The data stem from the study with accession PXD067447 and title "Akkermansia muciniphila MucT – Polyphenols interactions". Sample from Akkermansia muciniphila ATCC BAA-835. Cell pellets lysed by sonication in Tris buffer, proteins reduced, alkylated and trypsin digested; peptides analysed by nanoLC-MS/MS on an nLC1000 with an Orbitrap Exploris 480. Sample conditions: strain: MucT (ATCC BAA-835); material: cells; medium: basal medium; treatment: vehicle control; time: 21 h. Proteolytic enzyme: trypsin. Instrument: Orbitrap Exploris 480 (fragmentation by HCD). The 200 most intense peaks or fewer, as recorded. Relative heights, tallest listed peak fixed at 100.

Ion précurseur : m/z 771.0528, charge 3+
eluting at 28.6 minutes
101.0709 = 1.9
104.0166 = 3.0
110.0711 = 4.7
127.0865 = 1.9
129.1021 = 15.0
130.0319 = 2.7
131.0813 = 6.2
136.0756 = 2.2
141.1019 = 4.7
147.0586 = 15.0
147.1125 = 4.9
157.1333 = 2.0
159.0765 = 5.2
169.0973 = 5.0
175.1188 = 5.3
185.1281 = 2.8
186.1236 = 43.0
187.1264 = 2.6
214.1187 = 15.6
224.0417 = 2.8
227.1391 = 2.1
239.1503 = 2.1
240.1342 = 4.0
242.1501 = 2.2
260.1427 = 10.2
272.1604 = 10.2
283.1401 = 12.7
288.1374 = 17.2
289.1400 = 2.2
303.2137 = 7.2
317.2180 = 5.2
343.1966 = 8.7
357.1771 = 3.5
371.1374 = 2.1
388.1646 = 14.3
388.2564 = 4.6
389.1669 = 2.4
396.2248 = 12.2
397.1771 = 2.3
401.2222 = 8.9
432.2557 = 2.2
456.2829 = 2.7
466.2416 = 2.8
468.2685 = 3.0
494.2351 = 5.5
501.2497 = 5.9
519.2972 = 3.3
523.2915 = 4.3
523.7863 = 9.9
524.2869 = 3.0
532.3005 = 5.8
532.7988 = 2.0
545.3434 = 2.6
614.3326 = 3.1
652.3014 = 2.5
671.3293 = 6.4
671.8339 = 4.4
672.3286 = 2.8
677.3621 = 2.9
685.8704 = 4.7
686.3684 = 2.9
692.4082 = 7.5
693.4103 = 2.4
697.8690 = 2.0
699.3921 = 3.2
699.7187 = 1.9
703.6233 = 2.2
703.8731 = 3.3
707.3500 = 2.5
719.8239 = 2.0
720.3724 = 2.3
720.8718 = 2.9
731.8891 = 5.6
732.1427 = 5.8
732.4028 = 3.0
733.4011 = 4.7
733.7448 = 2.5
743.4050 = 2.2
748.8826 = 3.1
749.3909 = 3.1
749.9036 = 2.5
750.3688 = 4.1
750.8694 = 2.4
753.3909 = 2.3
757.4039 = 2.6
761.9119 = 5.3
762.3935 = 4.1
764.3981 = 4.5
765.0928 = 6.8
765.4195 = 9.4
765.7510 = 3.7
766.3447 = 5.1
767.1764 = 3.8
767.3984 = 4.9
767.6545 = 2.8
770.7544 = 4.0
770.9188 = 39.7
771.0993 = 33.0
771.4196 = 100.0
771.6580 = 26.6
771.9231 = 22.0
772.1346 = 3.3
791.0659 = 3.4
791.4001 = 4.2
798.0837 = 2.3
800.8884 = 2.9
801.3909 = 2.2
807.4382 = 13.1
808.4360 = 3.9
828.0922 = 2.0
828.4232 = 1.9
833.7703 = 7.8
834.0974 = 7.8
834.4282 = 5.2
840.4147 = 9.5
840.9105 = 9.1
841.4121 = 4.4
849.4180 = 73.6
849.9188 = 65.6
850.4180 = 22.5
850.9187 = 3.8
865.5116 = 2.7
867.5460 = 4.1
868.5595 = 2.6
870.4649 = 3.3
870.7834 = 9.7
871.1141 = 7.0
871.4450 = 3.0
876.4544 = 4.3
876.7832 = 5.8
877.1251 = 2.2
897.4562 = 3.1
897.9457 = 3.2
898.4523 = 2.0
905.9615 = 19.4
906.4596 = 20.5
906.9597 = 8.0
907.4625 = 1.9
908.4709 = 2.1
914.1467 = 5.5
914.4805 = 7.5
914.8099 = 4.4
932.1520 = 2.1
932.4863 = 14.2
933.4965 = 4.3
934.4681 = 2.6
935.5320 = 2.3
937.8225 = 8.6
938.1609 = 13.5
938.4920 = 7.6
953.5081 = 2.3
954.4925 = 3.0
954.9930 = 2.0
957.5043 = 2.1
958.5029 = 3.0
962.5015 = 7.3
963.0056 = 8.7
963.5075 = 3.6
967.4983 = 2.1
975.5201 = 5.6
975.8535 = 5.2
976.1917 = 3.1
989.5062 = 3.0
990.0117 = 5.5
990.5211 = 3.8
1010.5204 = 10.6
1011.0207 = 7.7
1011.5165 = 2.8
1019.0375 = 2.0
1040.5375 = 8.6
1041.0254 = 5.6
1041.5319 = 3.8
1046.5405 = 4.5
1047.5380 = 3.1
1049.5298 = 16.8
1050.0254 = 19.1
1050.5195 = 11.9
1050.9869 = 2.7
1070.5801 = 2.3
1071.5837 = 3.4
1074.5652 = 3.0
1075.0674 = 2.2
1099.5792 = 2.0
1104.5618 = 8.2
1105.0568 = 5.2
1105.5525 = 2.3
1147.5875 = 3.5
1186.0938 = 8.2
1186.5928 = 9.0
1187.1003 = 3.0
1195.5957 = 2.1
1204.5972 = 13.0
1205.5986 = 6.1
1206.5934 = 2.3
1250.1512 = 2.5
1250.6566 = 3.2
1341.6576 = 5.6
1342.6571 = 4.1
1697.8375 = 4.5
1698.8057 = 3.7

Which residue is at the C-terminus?
Lysine (K)

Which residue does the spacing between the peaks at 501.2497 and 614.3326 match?
Taking the difference yields 113.0829, in agreement with leucine or isoleucine (L/I), residue mass 113.0841.

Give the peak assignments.
147.1125 -> y1 +K, 317.2180 -> y3 +GL, 388.2564 -> y4 +A, 519.2972 -> y5 +M, 677.3621 -> y7 +SA, 764.3981 -> y8 +S, 932.4863 -> y10 +PA, 1046.5405 -> y11 +N, 1147.5875 -> y12 +T, 1204.5972 -> y13 +G, 1341.6576 -> y14 +H, 671.3293 -> y14++, 750.3688 -> y16++ +SA, 800.8884 -> y17++ +T, 1697.8375 -> y18 +P, 849.4180 -> y18++, 905.9615 -> y19++ +I, 962.5015 -> y20++ +L, 1049.5298 -> y21++ +C[+71.0371], 214.1187 -> b2 +NV, 388.1646 -> b3 +C[+71.0371], 501.2497 -> b4 +L, 614.3326 -> b5 +I, 129.1021 -> y1-H2O, 840.4147 -> y18-H2O++, 897.4562 -> y19-NH3++, 953.5081 -> y20-H2O++, 371.1374 -> b3-NH3, 186.1236 -> a2, 131.0813 -> internal-SA-CO, 141.1019 -> internal-PA-CO, 159.0765 -> internal-SA, 169.0973 -> internal-PA, 242.1501 -> internal-AGL, 260.1427 -> internal-C[+71.0371]L-CO, 283.1401 -> internal-NPA, 288.1374 -> internal-C[+71.0371]L, 357.1771 -> internal-PTSA, 401.2222 -> internal-C[+71.0371]LI, 494.2351 -> internal-PTSAH, 110.0711 -> imm. H, 187.1264 -> a2 M+1, 289.1400 -> internal-C[+71.0371]L M+1, 389.1669 -> b3 M+1, 671.8339 -> y14++ M+1, 750.8694 -> y16++ M+1, 801.3909 -> y17++ M+1, 840.9105 -> y18-H2O++ M+1, 841.4121 -> y18-H2O++ M+2, 849.9188 -> y18++ M+1, 850.4180 -> y18++ M+2, 850.9187 -> y18++ M+3, 906.4596 -> y19++ M+1, 906.9597 -> y19++ M+2, 907.4625 -> y19++ M+3, 933.4965 -> y10 M+1, 963.0056 -> y20++ M+1, 963.5075 -> y20++ M+2, 1047.5380 -> y11 M+1, 1050.0254 -> y21++ M+1, 1050.5195 -> y21++ M+2, 1205.5986 -> y13 M+1, 1206.5934 -> y13 M+2, 1342.6571 -> y14 M+1

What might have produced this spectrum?
1) NVC[+71.0371]LIPTSAHGTNPASSAMAGLK (90%)

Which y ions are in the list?
y1, y3, y4, y5, y7, y8, y10, y11, y12, y13, y14, y16, y17, y18, y19, y20 and y21.